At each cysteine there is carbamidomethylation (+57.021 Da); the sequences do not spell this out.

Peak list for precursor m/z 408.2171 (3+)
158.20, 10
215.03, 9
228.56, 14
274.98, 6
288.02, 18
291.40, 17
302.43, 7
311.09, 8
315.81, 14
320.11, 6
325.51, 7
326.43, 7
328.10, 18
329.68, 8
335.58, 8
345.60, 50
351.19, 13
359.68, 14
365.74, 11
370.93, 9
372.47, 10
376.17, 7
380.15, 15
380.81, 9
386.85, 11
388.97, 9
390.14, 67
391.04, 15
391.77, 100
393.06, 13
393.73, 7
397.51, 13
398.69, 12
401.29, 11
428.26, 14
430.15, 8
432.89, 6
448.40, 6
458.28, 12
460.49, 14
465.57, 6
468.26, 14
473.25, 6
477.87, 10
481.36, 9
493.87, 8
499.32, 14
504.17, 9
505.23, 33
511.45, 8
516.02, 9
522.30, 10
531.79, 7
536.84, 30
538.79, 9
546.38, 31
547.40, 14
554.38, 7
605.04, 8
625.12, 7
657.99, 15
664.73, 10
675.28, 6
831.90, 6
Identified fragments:
y4 390.14
y5 +D 505.23
y7 +GL 675.28
y9 2+ +LM(+15.99) 468.26
y10 2+ +R 546.38
b2 +MR 288.02
b3 +L 401.29
b6 2+ +M(+15.99)GL 359.68
b10 2+ 538.79
y4 M+1 391.04
Possible identities:
- MRLM(+15.99)GLDVGSK (98%)
Mods: oxidation on M4
Error: +6.9 ppm
Explained intensity: 24%
Bond coverage: 7 of 10
Protein: Putative pre-16S rRNA nuclease (C8U37_101184, A0A2T5IR99)
Precursor neutral mass: 1221.629 Da

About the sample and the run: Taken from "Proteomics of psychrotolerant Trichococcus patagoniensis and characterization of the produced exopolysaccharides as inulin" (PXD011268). organism=Trichococcus patagoniensis. Recorded for this sample: strain: DSM 18806T; material: cells; treatment: growth at 0 °C; extract: French press lysate, in-gel tryptic digest; fraction: gel slice d. Digested with trypsin. These are CID spectra acquired on LTQ Orbitrap. Fragment tolerance: 0.5 m/z.